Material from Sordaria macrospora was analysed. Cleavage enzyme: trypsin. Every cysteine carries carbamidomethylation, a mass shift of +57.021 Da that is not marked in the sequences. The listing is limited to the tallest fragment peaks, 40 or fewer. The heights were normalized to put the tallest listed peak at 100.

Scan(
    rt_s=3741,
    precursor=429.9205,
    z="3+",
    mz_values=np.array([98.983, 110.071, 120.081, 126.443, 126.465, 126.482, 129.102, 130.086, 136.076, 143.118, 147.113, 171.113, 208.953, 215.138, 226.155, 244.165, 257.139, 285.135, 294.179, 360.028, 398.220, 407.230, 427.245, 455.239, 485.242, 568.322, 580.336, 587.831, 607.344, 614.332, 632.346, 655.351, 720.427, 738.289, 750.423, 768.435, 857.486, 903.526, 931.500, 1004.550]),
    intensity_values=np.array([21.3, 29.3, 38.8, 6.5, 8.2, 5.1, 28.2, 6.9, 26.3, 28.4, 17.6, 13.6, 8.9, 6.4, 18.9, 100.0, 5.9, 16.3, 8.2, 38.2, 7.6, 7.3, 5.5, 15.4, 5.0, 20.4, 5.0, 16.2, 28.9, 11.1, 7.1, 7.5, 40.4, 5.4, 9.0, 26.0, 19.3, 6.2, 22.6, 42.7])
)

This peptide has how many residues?
Its length is 11 residues.

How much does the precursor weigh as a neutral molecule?
Computed: 1286.740 Da. Method: (m/z − 1.00728) × 3.

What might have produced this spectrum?
IGIFHISLYPK - confident, 99%

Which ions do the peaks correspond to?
[(110.071, "imm(H)"), (120.081, "imm(F)"), (129.102, "y1-H2O+"), (130.086, "y1-NH3+"), (136.076, "imm(Y)"), (143.118, "a2+"), (147.113, "y1+"), (171.113, "b2+"), (226.155, "y2-H2O+"), (244.165, "y2+"), (257.139, "int(FH-CO)"), (285.135, "int(FH)"), (398.220, "int(IFH)"), (407.230, "y3+"), (455.239, "int(GIFH)"), (568.322, "b5+"), (587.831, "y10++"), (607.344, "y5+"), (720.427, "y6+"), (750.423, "b7-H2O+"), (768.435, "b7+"), (857.486, "y7+"), (1004.550, "y8+")]

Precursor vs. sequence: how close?
Since the calculated m/z is 429.9202, the error works out to +0.8 ppm.